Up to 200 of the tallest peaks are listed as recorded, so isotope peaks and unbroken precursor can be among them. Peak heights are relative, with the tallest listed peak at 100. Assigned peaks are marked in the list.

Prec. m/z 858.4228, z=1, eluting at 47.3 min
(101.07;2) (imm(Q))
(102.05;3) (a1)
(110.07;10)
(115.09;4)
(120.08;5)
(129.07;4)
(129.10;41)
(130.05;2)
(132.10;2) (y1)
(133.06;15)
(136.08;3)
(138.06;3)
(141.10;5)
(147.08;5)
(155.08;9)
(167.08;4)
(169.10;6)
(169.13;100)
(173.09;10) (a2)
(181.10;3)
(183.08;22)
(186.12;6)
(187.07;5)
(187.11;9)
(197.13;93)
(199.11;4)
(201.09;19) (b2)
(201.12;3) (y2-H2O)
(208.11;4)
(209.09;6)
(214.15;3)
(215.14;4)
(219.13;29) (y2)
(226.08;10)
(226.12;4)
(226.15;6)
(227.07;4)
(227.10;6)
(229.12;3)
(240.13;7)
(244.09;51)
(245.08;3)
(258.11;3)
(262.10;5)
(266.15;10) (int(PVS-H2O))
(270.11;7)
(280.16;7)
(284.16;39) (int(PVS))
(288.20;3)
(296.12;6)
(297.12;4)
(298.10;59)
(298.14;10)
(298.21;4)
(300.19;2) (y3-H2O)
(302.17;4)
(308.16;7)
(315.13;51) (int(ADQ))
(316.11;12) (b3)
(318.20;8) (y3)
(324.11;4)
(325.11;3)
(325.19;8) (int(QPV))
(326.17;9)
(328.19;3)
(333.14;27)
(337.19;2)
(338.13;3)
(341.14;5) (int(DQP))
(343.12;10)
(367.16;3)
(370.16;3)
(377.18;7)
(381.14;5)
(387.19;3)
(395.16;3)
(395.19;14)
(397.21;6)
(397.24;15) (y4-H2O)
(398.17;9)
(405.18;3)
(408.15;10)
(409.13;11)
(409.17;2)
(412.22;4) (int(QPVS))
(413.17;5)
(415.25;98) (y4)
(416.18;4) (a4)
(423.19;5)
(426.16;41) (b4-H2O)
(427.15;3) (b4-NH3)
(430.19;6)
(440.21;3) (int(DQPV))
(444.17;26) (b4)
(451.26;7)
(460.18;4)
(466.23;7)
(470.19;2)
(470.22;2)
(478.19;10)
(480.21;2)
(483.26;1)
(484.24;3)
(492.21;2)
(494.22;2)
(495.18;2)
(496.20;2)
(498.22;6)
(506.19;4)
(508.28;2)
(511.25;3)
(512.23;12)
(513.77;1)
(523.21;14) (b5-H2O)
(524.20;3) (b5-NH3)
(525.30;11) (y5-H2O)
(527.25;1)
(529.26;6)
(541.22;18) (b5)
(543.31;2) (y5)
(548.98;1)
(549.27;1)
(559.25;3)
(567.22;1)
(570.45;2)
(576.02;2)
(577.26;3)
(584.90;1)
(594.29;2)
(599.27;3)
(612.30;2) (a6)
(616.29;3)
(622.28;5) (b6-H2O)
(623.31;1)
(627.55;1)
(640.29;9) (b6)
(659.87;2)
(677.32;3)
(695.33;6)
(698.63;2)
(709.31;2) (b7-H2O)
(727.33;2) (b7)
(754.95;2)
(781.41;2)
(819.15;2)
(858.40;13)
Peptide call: EADQPVSL (0.99)
Modifications: none
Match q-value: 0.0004
Species: Homo sapiens
Observed mass: 857.416 Da
Order not shown by the fragments: E1-A2

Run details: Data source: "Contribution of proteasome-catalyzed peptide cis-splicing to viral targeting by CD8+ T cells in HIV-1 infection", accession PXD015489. Species of origin: Homo sapiens. Conditions of this sample: strain: C8166; material: T cell line cells; treatment: uninfected; extract: HLA class I-bound peptides (W6/32 immunoprecipitation). The peptides under study were measured in the absence of a protease digestion step. Mass spectrometer: Orbitrap Fusion Lumos.